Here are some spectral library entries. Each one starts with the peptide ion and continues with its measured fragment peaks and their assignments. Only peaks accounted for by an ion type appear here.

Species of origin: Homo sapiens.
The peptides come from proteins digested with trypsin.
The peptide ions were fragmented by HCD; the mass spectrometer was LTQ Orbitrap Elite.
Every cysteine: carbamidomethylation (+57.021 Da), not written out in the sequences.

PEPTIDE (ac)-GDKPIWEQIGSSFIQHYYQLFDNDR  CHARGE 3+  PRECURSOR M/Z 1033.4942
120.080	55	imm(F)
136.076	37	imm(Y)
159.091	34	imm(W)
175.119	43	y1
244.128	34	int(DK)
325.150	32	b3-H2O
343.161	15	b3
397.222	21	int(PIW)
404.189	75	y3
440.212	29	b4
519.215	18	y4
525.306	21	a5
526.262	25	int(PIWE)
553.299	35	b5
654.325	33	int(PIWEQ)
666.283	40	y5
685.807	31	y10++
779.370	13	y6
907.426	36	y7
923.428	16	y14++
995.449	45	y16++
996.480	27	b8
1015.003	14	b17++
1052.008	22	y17++
1070.490	98	y8
1107.530	19	y18-NH3++
1180.551	33	y19++
1233.553	100	y9
1273.584	53	y20++
1370.613	71	y10
1378.656	40	y22++
1379.159	80	y22++ 13C
1498.666	39	y11
Assignment confidence: high